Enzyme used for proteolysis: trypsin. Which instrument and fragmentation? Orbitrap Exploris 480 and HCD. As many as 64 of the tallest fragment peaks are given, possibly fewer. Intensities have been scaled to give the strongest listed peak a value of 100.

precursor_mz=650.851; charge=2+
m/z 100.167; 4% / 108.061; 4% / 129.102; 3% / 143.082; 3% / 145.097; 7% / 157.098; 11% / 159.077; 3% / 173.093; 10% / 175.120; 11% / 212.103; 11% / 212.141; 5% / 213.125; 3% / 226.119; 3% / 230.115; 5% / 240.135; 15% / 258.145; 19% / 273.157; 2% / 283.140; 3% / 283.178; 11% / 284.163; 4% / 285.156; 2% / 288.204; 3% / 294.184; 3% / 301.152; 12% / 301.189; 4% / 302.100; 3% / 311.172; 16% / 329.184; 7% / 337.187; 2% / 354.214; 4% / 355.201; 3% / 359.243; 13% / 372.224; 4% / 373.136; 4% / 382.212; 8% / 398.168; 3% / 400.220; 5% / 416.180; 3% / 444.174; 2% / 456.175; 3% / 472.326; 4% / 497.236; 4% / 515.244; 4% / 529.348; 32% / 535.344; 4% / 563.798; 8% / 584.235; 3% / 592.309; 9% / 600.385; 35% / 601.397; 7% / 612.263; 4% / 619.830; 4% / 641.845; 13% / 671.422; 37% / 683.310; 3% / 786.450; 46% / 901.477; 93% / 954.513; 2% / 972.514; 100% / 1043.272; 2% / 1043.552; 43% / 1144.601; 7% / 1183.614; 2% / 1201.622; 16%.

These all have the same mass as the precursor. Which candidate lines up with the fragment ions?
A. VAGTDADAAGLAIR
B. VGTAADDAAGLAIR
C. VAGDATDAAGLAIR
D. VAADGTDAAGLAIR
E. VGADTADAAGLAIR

Best fit: B

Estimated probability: 0.99
Fragment assignments: y1 175.12, y2 288.20, y3 359.24, y4 472.33, y5 529.35, y6 600.39, y7 671.42, y8 786.45, y9 901.48, y10 972.51, y11 1043.55, y12 1144.60, y13 1201.62, b2 157.10, b3 258.15, b4 329.18, b5 400.22, b6 515.24, y12-H2O++ 563.80, y13-H2O 1183.61, y13-H2O++ 592.31, b3-H2O 240.14, b4-H2O 311.17, b5-H2O 382.21, b6-H2O 497.24, b7-H2O 612.26, a2 129.10, a4 301.19, a5 372.22, prec-H2O++ 641.85, AA internal 143.08, TA-CO internal 145.10, GT internal 159.08, TA internal 173.09, GTA-H2O internal 212.10, GTA internal 230.12, GTAA internal 301.15, ADD internal 302.10, AADD internal 373.14